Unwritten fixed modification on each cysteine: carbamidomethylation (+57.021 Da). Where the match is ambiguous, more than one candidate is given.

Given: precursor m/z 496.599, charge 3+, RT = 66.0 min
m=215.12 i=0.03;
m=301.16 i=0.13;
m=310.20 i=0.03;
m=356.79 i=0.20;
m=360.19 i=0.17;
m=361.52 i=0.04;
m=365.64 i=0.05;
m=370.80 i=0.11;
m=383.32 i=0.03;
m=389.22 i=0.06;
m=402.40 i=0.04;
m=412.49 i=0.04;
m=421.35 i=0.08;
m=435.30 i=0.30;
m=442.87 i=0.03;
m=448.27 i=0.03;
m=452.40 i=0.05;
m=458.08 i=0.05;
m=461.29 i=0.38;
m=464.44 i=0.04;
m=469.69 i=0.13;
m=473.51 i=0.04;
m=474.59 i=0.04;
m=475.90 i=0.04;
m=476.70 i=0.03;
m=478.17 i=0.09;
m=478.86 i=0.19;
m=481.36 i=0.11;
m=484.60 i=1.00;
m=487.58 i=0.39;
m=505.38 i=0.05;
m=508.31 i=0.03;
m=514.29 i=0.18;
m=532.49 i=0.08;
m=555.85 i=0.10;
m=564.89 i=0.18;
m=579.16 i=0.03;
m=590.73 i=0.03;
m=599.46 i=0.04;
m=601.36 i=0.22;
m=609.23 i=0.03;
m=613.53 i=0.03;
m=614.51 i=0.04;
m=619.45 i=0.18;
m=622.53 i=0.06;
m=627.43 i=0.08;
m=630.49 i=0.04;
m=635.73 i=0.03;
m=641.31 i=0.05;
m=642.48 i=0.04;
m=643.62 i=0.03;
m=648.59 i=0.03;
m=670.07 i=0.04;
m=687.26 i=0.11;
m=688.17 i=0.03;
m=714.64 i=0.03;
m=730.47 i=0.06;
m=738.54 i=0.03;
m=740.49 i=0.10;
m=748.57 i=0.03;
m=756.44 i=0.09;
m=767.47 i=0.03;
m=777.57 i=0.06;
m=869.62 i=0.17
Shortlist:
* LLRDELESATGQR [near certain, 99%]
Mods: none
Calculated monoisotopic mass: 1486.7740 Da
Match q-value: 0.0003
Neutral mass: 1486.775 Da
Stretches of unproven order: L1-R3, D4-E5, G11-R13
Peak identities: 461.29 is y4+; 435.30 is b7++; 601.36 is y6-H2O+; 478.86 is b8++; 619.45 is y6+; 564.89 is b10++; 514.29 is b9++ or y5-H2O+; 360.19 is y3+; 869.62 is b7+; 370.80 is b6++; 481.36 is b4-NH3+; 555.85 is b10-H2O++; 740.49 is b6+; 627.43 is b5+; 532.49 is y5+; 748.57 is y7+; 383.32 is b3+; 310.20 is y6++

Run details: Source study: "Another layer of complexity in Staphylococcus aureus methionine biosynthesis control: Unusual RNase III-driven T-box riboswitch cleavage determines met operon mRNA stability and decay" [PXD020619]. The specimen is from Staphylococcus aureus subsp. aureus str. Newman. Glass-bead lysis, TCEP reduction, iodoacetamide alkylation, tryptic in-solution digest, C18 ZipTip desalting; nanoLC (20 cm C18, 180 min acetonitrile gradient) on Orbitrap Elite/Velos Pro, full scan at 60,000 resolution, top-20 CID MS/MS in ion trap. Digested with trypsin. The technique used to fragment the peptides was CID. The fragment scans are low resolution (about ±0.5 m/z).